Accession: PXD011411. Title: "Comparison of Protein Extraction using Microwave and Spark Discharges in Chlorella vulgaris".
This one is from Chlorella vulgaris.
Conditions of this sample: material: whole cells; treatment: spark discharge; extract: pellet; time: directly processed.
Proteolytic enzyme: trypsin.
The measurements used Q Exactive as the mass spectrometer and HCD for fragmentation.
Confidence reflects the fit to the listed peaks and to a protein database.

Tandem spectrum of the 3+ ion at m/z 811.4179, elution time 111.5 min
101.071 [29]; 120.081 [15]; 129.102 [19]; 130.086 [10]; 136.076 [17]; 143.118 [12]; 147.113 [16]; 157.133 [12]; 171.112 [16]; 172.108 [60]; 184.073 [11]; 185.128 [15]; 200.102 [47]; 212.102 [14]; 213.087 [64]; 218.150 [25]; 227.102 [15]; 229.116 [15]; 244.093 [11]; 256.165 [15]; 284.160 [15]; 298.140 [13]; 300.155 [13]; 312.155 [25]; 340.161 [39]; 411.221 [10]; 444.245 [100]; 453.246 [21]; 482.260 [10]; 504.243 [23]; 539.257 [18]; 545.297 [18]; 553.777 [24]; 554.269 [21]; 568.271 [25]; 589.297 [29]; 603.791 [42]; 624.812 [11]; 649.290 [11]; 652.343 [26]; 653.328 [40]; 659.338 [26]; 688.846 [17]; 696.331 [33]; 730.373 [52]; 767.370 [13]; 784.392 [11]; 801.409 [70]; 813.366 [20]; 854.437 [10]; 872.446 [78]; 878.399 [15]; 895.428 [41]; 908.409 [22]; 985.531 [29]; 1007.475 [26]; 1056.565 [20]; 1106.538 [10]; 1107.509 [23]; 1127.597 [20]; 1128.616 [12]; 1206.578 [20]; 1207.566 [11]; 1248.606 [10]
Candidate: [Carbamidomethyl]-AAPNQIDQPDVVAALAAANTPEAK - about even, 55%
Peak assignments: a1 101.071 | y1-18 129.102 | y1-17 130.086 | internal-VA-28 143.118 | y1 147.113 | internal-AL-28 157.133 | internal-VA 171.112 | a2 172.108 | internal-AL 185.128 | b2 200.102 | internal-PN 212.102 | internal-PD 213.087 | y2 218.150 | internal-PE 227.102 | internal-ID 229.116 | internal-DQ 244.093 | internal-AAL 256.165 | internal-PEA 298.140 | internal-PDV 312.155 | internal-PNQ 340.161 | internal-PDVV 411.221 | y4 444.245 | internal-PNQI 453.246 | internal-PDVVA 482.260 | b5 539.257 | y5 545.297 | internal-PNQID 568.271 | b6 652.343 | y6 659.338 | internal-PNQIDQ 696.331 | y7 730.373 | b7 767.370 | y8-17 784.392 | y8 801.409 | y9-18 854.437 | y9 872.446 | b8-17 878.399 | b8 895.428 | y10 985.531 | y11 1056.565 | b10 1107.509 | y12 1127.597 | b11 1206.578